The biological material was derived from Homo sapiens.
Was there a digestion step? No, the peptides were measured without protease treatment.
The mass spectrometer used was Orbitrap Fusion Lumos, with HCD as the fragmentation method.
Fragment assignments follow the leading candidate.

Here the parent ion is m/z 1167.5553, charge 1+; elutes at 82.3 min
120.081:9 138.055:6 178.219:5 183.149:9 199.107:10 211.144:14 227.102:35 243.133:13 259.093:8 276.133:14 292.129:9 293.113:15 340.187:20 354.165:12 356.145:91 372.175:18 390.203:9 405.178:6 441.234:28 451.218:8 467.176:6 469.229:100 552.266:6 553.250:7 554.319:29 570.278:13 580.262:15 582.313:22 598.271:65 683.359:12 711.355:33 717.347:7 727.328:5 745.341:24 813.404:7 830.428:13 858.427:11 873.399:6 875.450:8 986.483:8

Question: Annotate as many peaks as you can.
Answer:
b2: 211.144
b3: 340.187
b4: 469.229
b5: 582.313
b6: 711.355
b7: 858.427
b8: 986.483
y2-H2O: 292.129
b4-H2O: 451.218
a2: 183.149
a4: 441.234
a5: 554.319
a6: 683.359
a7: 830.428
internal EEL-H2O: 354.165
internal PEE: 356.145
internal EEL: 372.175
internal LEF: 390.203
internal EFQ: 405.178
internal PEELE: 598.271
internal PEELEF: 745.341
immonium F: 120.081

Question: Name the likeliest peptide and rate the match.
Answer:
1) IPEELEFQY (prob. 0.99)

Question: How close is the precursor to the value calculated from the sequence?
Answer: m/z (calc) = 1167.5568; error = -1.3 ppm.

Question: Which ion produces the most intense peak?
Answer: Ion: b4. m/z: 469.229. Corresponds to the first 4 residues (IPEE), charge 1+.